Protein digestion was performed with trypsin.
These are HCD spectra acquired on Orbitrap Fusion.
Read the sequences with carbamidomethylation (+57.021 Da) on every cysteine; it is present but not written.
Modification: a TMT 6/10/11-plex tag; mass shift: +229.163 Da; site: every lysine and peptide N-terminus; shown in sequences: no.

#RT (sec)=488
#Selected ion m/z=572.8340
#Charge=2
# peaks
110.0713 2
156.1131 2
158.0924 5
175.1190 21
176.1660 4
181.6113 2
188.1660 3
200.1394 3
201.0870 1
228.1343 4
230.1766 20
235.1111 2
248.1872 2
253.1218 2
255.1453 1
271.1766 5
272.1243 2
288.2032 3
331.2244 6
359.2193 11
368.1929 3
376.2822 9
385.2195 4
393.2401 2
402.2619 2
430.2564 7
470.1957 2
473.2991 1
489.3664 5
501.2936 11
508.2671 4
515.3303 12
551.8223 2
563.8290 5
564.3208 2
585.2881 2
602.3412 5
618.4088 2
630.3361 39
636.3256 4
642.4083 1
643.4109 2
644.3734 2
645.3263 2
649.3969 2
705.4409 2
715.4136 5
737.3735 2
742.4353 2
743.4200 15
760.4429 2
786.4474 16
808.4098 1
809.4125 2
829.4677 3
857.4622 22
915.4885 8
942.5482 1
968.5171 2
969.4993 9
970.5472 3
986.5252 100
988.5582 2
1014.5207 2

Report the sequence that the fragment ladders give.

The neutral mass calculated from the precursor m/z 572.8340 and charge 2+ is 1143.653 Da.

Beginning at water plus a proton (19.018), read the y ions from the C-terminus:
y1 175.1190: +156.1012 = R
y2 288.2032: +113.0842 = L/I
y4 515.3303: +227.1271 = maybe A + R, or L/I + N, or Q + V; order not shown
y5 644.3734: +129.0431 = E
y6 715.4136: +71.0402 = A
y7 786.4474: +71.0338 = A
Delta (MH+ - last y): 358.21 = E with the terminal +229.16

Beginning at a proton (1.007), read the b ions from the N-terminus:
b1 359.2193: +358.2120 = E with the terminal +229.16
b2 430.2564: +71.0371 = A
b3 501.2936: +71.0372 = A
b4 630.3361: +129.0425 = E
b5 743.4200: +113.0839 = L/I
b6 857.4622: +114.0422 = N
b7 970.5472: +113.0850 = L/I
Interval from the last b ion to the full peptide (MH+ less H2O): 156.10 = R

Sequence matched: EAAEINLR (theoretical mass 1143.645 Da). The steps do not tell L from I, so the letters chosen there are not shown by the ladders.

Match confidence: 99%
Assigned peaks: 158.0924 is y1-NH3; 175.1190 is y1; 200.1394 is int(IN-CO); 201.0870 is int(AE); 228.1343 is int(IN); 271.1766 is y2-NH3; 272.1243 is int(AAE); 288.2032 is y2; 331.2244 is a1; 359.2193 is b1; 385.2195 is y3-NH3; 402.2619 is a2; 430.2564 is b2; 473.2991 is a3; 501.2936 is b3; 515.3303 is y4; 563.8290 is prec-H2O 2+; 564.3208 is prec-NH3 2+; 602.3412 is a4; 630.3361 is b4; 644.3734 is y5; 715.4136 is y6; 743.4200 is b5; 786.4474 is y7; 829.4677 is a6; 857.4622 is b6; 942.5482 is a7; 970.5472 is b7